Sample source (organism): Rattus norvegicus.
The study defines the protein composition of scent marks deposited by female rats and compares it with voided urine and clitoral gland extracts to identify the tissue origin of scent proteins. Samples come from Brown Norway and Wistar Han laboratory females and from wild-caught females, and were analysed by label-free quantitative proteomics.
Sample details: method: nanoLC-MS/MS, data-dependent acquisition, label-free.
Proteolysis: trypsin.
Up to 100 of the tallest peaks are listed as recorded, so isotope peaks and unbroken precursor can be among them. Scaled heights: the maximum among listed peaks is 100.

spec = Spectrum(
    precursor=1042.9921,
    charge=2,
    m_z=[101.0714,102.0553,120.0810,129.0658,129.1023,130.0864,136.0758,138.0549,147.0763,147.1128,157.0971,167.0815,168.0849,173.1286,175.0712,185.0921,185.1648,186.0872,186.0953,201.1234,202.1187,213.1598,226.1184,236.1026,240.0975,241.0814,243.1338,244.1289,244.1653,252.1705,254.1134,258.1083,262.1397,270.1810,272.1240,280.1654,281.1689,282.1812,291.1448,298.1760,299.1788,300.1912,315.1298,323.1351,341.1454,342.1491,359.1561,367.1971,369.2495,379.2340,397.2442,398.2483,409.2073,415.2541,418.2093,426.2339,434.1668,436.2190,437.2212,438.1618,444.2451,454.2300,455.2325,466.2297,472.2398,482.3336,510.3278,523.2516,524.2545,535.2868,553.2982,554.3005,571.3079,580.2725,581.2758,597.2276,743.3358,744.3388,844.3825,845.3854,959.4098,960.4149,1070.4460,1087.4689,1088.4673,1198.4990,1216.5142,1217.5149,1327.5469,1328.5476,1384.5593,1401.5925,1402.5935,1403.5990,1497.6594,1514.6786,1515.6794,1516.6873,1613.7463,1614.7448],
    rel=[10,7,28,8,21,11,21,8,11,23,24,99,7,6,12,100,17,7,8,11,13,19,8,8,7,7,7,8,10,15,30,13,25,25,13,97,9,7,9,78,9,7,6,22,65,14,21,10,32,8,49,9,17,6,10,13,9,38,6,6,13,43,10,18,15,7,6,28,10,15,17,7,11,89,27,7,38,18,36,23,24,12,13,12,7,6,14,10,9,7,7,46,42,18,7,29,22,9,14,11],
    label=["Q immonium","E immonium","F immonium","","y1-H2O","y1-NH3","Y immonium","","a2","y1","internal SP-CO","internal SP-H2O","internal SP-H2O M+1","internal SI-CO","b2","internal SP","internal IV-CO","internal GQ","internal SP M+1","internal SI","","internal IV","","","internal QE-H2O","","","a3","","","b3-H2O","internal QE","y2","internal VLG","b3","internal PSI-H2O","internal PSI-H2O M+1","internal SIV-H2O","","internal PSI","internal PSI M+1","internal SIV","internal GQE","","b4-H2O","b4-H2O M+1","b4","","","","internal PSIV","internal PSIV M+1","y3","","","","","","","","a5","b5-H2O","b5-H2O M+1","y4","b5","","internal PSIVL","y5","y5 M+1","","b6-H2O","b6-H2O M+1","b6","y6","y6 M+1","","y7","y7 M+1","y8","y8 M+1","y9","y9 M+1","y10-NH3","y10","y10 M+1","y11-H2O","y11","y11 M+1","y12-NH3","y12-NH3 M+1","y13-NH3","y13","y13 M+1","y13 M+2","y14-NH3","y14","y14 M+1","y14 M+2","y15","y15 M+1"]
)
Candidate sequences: {"SSPSIVLGQEQDTYGGGFDK": 0.99}
Chemical formula: C90H137N23O34
Calculated mass: 2083.9698 Da
Bonds covered: 17 of 19
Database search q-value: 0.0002
Neutral mass: 2083.970 Da
Stretches of unproven order: G8-Q9